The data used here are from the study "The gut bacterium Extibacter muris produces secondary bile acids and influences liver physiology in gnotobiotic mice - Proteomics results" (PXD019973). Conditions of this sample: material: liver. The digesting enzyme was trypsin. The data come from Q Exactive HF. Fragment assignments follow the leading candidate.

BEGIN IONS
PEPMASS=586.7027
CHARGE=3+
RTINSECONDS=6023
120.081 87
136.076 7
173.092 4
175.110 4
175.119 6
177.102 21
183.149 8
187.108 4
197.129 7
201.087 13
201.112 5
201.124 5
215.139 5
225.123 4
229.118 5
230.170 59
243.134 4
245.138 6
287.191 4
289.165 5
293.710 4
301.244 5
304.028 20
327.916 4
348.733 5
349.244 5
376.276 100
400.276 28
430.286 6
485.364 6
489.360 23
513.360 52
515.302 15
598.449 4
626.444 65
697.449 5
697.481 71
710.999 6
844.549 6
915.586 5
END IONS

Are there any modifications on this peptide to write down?
Yes, this peptide has a TMT 6/10/11-plex tag on the N-terminus and a TMT 6/10/11-plex tag on K12.

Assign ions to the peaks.
376.28 -> y1 +K[TMT6plex], 489.36 -> y2 +I, 293.71 -> y3 2+ +P, 287.19 -> b1 +[TMT6plex]-G, 400.28 -> b2 +L, 513.36 -> b3 +L, 626.44 -> b4 +L, 697.48 -> b5 +A, 844.55 -> b6 +F, 915.59 -> b7 +A, 697.45 -> y4-NH3, 485.36 -> a3, 598.45 -> a4, 173.09 -> internal AE-CO, 201.09 -> internal AE, 120.08 -> Imm-F, 230.17 -> whole tag

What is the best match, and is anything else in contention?
[TMT6plex]-GLLLAFAEQPIK[TMT6plex] (prob. 99%)

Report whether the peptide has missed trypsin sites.
No.